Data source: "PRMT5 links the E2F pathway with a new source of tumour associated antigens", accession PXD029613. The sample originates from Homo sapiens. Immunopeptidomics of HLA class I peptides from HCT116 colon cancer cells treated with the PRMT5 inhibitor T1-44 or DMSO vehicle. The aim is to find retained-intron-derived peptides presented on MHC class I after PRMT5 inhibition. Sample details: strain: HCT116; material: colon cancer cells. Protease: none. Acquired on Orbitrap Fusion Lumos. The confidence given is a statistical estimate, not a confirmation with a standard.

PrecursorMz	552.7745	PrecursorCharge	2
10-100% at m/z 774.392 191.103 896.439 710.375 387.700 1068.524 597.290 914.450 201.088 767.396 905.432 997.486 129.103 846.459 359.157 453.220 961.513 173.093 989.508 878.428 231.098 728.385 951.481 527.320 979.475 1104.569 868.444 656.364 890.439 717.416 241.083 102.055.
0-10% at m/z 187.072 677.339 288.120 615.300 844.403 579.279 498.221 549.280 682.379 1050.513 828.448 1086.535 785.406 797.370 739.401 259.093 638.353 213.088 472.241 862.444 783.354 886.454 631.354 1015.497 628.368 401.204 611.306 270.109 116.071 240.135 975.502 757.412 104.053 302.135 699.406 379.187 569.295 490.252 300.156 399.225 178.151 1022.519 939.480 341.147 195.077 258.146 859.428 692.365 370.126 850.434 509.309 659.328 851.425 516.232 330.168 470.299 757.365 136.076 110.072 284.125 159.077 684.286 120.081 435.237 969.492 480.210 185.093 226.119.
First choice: EEEKVLGETA
Estimated confidence: very strong
Modifications: none; Formula: C46H77N11O20; Monoisotopic mass: 1103.5346 Da; Bonds covered: 9 of 9; From protein: A-kinase anchor protein 12 (AKAP12, Q02952); Location: 1426-1435; Precursor neutral mass: 1103.534 Da
Identified fragments: y2+ = 191.103; b8-H2O+ = 896.439; b6-H2O+ = 710.375; b5-H2O+ = 597.290; b8+ = 914.450; b7-H2O+ = 767.396; b9-H2O+ = 997.486; y8+ = 846.459; y4-H2O+ = 359.157; y2-H2O+ = 173.093; a2+ = 231.098; b6+ = 728.385; y7+ = 717.416; b2-H2O+ = 241.083; a1+ = 102.055; int(GE) = 187.072; int(GET) = 288.120; b5+ = 615.300; b4-H2O+ = 498.221; y8-H2O+ = 828.448; b7+ = 785.406; b2+ = 259.093; y5-H2O+ = 472.241; a8+ = 886.454; b9+ = 1015.497; int(LGET) = 401.204; int(GET-H2O) = 270.109; int(EK-H2O) = 240.135; y9+ = 975.502; a7+ = 757.412; y3-H2O+ = 302.135; y7-H2O+ = 699.406; y5+ = 490.252; int(LGE) = 300.156; int(VLGE) = 399.225; int(EK) = 258.146; b3-H2O+ = 370.126; b4+ = 516.232; int(EKVL) = 470.299; int(GE-CO) = 159.077
Probably co-isolated: AEMPQNYRP (2+, m/z 553.26): y1+ = 116.071; b2+ = 201.088; y3+ = 435.237; y4+ = 549.280; y5+ = 677.339; y6+ = 774.392; y7+ = 905.432